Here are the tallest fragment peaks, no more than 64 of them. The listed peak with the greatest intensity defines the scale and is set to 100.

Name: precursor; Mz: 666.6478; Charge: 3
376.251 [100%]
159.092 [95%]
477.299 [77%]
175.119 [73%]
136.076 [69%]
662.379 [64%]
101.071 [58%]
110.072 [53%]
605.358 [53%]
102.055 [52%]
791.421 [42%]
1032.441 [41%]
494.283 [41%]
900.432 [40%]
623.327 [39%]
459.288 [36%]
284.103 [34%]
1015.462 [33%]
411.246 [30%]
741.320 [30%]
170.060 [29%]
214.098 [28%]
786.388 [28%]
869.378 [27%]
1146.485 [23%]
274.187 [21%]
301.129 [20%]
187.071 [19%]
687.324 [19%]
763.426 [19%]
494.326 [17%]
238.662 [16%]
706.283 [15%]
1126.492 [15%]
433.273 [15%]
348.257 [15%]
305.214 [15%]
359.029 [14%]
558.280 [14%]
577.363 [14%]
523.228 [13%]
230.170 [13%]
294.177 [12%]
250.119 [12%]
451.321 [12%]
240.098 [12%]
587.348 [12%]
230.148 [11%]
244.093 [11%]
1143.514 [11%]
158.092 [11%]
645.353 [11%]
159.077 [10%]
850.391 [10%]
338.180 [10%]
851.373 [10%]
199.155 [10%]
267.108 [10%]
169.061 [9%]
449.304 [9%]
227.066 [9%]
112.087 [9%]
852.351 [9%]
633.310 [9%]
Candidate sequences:
- [+304.2071]-ATQGEQDNYEM[+15.9949]HVR (secure, 99%)
Molecular formula: C76[13C]7H129N23[15N]2O30S
Precursor mass error: -0.9 ppm
Bonds covered: 11 of 13
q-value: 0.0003
Source protein: Mediator of RNA polymerase II transcription subunit 22 (MED22, Q15528)
Organism: Homo sapiens
Observed mass: 1996.922 Da
Order taken from the database: Q6-N8
Annotation:
376.251 [100%] [b1]
159.092 [95%] [n/a]
477.299 [77%] [b2]
175.119 [73%] [y1]
136.076 [69%] [Imm-Y]
662.379 [64%] [b4]
101.071 [58%] [Imm-Q]
110.072 [53%] [Imm-H]
605.358 [53%] [b3]
102.055 [52%] [Imm-E]
791.421 [42%] [b5]
1032.441 [41%] [n/a]
494.283 [41%] [y4-CH4SO]
900.432 [40%] [y7-CH4SO]
623.327 [39%] [y5-CH4SO]
459.288 [36%] [b2-H2O]
284.103 [34%] [n/a]
1015.462 [33%] [y8-CH4SO]
411.246 [30%] [y3]
741.320 [30%] [n/a]
170.060 [29%] [n/a]
214.098 [28%] [n/a]
786.388 [28%] [y6-CH4SO]
869.378 [27%] [n/a]
1146.485 [23%] [n/a]
274.187 [21%] [y2]
301.129 [20%] [n/a]
187.071 [19%] [int(GE)]
687.324 [19%] [y5]
763.426 [19%] [a5]
494.326 [17%] [n/a]
238.662 [16%] [n/a]
706.283 [15%] [n/a]
1126.492 [15%] [n/a]
433.273 [15%] [n/a]
348.257 [15%] [a1]
305.214 [15%] [whole tag]
359.029 [14%] [n/a]
558.280 [14%] [y4]
577.363 [14%] [a3]
523.228 [13%] [n/a]
230.170 [13%] [n/a]
294.177 [12%] [n/a]
250.119 [12%] [n/a]
451.321 [12%] [n/a]
240.098 [12%] [n/a]
587.348 [12%] [b3-H2O]
230.148 [11%] [n/a]
244.093 [11%] [int(QD)]
1143.514 [11%] [y9-CH4SO]
158.092 [11%] [y1-NH3]
645.353 [11%] [b4-NH3]
159.077 [10%] [int(GE-CO)]
850.391 [10%] [y6]
338.180 [10%] [n/a]
851.373 [10%] [n/a]
199.155 [10%] [n/a]
267.108 [10%] [n/a]
169.061 [9%] [int(GE-H2O)]
449.304 [9%] [a2]
227.066 [9%] [n/a]
112.087 [9%] [Imm-R-NH3]
852.351 [9%] [n/a]
633.310 [9%] [n/a]

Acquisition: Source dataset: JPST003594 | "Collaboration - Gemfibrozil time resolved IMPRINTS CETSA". The sample was taken from Homo sapiens. Sample conditions: strain: PC3; fraction: 18. The sample was digested using trypsin. Instrument: Q Exactive; fragmentation: HCD.